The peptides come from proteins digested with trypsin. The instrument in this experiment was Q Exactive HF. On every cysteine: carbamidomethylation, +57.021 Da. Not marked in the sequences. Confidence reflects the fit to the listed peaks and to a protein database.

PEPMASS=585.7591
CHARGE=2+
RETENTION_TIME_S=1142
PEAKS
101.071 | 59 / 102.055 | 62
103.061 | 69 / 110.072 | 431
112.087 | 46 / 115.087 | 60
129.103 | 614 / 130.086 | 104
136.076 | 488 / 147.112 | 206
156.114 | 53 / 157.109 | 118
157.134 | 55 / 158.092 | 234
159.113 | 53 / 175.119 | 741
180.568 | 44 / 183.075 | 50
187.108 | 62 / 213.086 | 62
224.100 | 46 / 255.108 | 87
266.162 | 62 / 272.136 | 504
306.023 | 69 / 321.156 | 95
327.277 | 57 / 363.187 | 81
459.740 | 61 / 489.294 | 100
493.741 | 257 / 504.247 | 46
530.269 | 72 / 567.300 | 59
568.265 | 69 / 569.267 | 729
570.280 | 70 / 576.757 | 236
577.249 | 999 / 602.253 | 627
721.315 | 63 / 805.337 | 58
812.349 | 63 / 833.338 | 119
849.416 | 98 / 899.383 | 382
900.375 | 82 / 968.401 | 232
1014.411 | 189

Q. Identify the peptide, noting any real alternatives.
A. RDSQDGSSYR - firm

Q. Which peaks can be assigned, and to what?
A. 101.071 = immonium Q, 112.087 = immonium R-NH3, 136.076 = immonium Y, 157.109 = y1-H2O, 158.092 = y1-NH3, 175.119 = y1, 255.108 = b2-NH3, 272.136 = b2, 321.156 = y2-NH3, 569.267 = y5, 576.757 = p-H2O 2+, 577.249 = p-NH3 2+, 602.253 = b5, 812.349 = y7, 833.338 = b8, 899.383 = y8, 1014.411 = y9

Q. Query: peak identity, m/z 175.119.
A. The ion y1 gives the peak at m/z 175.119; it corresponds to the last residue (R), charge 1+.

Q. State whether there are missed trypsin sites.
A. Missed cleavages: 1; C-terminal to R1.